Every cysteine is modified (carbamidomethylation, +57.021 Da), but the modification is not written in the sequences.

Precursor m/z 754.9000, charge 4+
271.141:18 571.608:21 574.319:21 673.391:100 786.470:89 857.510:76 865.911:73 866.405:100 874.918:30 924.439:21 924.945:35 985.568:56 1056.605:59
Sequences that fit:
1. EVASKTNDKAGDGTTTATVLAQAIVQEGLK (confidence 0.90)
Chemical formula: C127H218N36O48 | Theoretical neutral mass: 3015.5724 Da | Mass error: -0.5 ppm | Intensity explained: 89% | Backbone bonds with an ion: 7 of 29 | Source protein: Chaperonin GroEL (groEL, B8H163) | Position in protein: 76-105 | Protein's organism: Caulobacter vibrioides | Order not shown by the fragments: E1-T18, V19-L20, Q26-K30
Fragment assignments: {"271.141": "internal AQA", "574.319": "y5", "673.391": "y6", "786.470": "y7", "857.510": "y8", "865.911": "b18-18(2+)", "866.405": "b18-17(2+)", "874.918": "b18(2+)", "985.568": "y9", "1056.605": "y10"}

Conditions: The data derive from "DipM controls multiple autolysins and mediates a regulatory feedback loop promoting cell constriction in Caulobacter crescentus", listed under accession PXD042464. Derived from Caulobacter vibrioides. The sample: strain: NA1000 derivative; material: cells; extract: anti-FLAG co-immunoprecipitation after formaldehyde crosslinking. Enzyme: trypsin. Fragmentation by HCD; spectra measured on Q Exactive Plus.